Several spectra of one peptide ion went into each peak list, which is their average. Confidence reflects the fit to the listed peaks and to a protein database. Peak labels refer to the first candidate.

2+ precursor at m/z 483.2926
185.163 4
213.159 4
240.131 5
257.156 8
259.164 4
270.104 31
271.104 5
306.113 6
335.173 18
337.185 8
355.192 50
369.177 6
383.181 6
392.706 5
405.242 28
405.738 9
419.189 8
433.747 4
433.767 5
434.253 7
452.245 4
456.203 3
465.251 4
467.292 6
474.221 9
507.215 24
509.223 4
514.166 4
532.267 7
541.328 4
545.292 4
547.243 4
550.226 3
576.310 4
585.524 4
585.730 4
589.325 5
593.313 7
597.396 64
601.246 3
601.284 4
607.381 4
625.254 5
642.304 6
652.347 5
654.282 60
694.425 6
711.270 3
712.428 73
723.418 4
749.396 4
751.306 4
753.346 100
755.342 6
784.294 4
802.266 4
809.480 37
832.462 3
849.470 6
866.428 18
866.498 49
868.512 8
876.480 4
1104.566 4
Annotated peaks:
* 597.396 = y5
* 712.428 = y6 +D
* 809.480 = y7 +P
* 405.242 = y7++
* 866.498 = y8 +G
* 433.747 = y8++
* 369.177 = b4
* 257.156 = y2-NH3
* 467.292 = y4-NH3
* 694.425 = y6-H2O
* 849.470 = y8-NH3
* 270.104 = internal-GPD
* 271.104 = internal-GPD isotope
* 405.738 = y7++ isotope
Sequences that fit:
  VGPDIPIVR [secure]
Mods: none; Formula: C44H76N12O12; Matched intensity: 41%; Cleavages seen: 4 of 8; Order not fixed by the main ion series: I5-R9

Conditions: Material from Zea mays was analysed. The fragments were produced by CID.